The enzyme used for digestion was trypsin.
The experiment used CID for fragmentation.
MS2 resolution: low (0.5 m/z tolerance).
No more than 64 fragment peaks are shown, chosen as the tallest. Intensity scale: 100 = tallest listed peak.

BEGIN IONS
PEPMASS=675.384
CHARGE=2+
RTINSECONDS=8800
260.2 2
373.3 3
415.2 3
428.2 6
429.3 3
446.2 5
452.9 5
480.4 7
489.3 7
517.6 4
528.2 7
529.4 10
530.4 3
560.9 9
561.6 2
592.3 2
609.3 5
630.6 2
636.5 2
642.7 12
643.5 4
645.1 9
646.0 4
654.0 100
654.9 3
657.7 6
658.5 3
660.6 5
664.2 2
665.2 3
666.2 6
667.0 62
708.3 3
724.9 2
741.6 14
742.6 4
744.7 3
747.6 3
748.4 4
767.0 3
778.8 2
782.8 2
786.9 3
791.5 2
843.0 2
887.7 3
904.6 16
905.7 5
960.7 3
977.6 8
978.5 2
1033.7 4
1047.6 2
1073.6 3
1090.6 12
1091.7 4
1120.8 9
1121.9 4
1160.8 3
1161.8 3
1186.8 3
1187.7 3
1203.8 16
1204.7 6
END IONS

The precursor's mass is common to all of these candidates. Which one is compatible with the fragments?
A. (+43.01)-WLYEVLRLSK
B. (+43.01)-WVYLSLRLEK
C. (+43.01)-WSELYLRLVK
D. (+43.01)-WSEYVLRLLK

D = (+43.01)-WSEYVLRLLK.

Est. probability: 90%
Peak labels:
y2: 260.2
y3: 373.3
b3-H2O: 428.2
b3: 446.2
y7²⁺: 452.9
y4: 529.4
y4 isotope: 530.4
y9²⁺: 560.9
b4: 609.3
y5: 642.7
y5 isotope: 643.5
b5: 708.3
y6: 741.6
y6 isotope: 742.6
y7-NH3: 887.7
y7: 904.6
y7 isotope: 905.7
b7: 977.6
b7 isotope: 978.5
y8: 1033.7
b8-NH3: 1073.6
b8: 1090.6
b8 isotope: 1091.7
y9: 1120.8
y9 isotope: 1121.9
b9-NH3: 1186.8
b9-NH3 isotope: 1187.7
b9: 1203.8
b9 isotope: 1204.7